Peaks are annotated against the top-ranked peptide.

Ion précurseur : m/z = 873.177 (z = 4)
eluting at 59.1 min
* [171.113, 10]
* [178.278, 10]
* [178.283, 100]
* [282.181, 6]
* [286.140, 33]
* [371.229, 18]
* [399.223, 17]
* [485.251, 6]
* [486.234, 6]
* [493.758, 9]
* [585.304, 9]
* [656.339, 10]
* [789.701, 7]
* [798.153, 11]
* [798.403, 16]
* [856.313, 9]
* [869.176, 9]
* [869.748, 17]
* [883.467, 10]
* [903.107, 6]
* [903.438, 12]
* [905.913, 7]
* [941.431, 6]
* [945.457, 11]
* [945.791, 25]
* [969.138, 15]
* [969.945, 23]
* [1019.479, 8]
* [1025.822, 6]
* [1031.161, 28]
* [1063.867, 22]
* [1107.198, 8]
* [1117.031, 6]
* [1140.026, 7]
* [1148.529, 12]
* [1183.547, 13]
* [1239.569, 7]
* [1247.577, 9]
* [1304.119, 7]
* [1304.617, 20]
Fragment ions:
493.758,y10++
905.913,y16++
941.431,y17++
969.945,y18++
1019.479,y19++
1183.547,y22++
1247.577,y23++
1304.119,y24++
869.748,y24+++
945.457,y26+++
969.138,y27+++
1031.161,y28+++
1107.198,y30+++
171.113,b2
286.140,b3
399.223,b4
585.304,b5
656.339,b6
883.467,b8
371.229,a4
485.251,int. WAQV
486.234,int. ADIW
945.791,y26+++ isotope
1304.617,y24++ isotope
Assignment: VADIWAQVLQAEQVGAYDHFFDIGGHSLAGM[+15.9949]K
Probability: 90%
Bond coverage: 13 of 31
Residues the ladder does not order: V1-A2, Q7-V8, A11-Q13, Y17-D22, I23-K32

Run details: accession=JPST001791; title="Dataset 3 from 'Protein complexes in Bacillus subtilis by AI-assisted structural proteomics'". Organism: Bacillus subtilis subsp. subtilis str. 168. Peptides were produced with trypsin as the protease. What were the spectra measured on? Orbitrap Fusion Lumos.